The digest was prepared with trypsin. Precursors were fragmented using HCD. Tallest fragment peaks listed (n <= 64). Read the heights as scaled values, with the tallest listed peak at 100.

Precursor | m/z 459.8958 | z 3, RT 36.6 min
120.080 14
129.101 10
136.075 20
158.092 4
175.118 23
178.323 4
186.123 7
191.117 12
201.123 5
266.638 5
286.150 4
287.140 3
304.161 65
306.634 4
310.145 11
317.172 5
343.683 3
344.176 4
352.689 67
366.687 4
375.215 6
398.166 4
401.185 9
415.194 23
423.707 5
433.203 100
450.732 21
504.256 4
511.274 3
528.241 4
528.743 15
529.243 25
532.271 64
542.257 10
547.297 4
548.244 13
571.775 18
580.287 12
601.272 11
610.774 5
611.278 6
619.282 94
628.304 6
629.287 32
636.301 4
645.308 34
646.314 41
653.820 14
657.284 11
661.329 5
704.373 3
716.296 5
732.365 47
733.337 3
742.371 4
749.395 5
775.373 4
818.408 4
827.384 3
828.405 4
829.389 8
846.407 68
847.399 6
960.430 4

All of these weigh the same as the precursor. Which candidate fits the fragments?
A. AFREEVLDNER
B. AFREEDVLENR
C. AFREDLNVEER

C, namely AFREDLNVEER. Matched ions (b and y): 9 for A, 6 for B and 16 for C.

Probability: 99%
Fragment ions: 175.118 y1 | 304.161 y2 | 433.203 y3 | 532.271 y4 | 266.638 y4 2+ | 646.314 y5 | 580.287 y9 2+ | 653.820 y10 2+ | 375.215 b3 | 504.256 b4 | 619.282 b5 | 310.145 b5 2+ | 732.365 b6 | 366.687 b6 2+ | 846.407 b7 | 423.707 b7 2+ | 158.092 y1-NH3 | 286.150 y2-H2O | 415.194 y3-H2O | 628.304 y5-H2O | 629.287 y5-NH3 | 742.371 y6-NH3 | 571.775 y9-NH3 2+ | 645.308 y10-NH3 2+ | 601.272 b5-H2O | 828.405 b7-H2O | 829.389 b7-NH3 | 191.117 a2 | 704.373 a6 | 818.408 a7 | 548.244 internal FRED | 120.080 F immonium